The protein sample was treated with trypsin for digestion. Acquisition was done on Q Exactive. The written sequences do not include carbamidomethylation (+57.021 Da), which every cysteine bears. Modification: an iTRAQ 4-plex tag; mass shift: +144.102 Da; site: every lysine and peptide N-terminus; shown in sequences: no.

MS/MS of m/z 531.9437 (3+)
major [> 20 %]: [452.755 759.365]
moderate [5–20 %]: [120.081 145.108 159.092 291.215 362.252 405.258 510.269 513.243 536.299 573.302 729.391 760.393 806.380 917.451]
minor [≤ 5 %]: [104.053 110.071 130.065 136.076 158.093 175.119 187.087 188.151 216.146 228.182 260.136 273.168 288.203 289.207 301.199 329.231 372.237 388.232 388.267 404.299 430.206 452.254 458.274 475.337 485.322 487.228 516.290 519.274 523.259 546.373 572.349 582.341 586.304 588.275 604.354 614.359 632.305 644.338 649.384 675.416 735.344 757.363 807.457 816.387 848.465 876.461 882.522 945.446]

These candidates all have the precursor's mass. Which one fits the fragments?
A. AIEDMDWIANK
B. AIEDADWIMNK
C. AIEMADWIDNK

B fits best. The number of matched b and y ions is 7 for A, 11 for B and 5 for C.

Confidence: 0.99
Peak annotations: 104.053 = imm M, 145.108 = whole tag, 159.092 = imm W, 188.151 = a1, 216.146 = b1, 291.215 = y1, 329.231 = b2, 388.232 = y2-NH3, 405.258 = y2, 458.274 = b3, 519.274 = y3-NH3, 536.299 = y3, 573.302 = b4, 644.338 = b5, 649.384 = y4, 759.365 = b6, 917.451 = a7, 945.446 = b7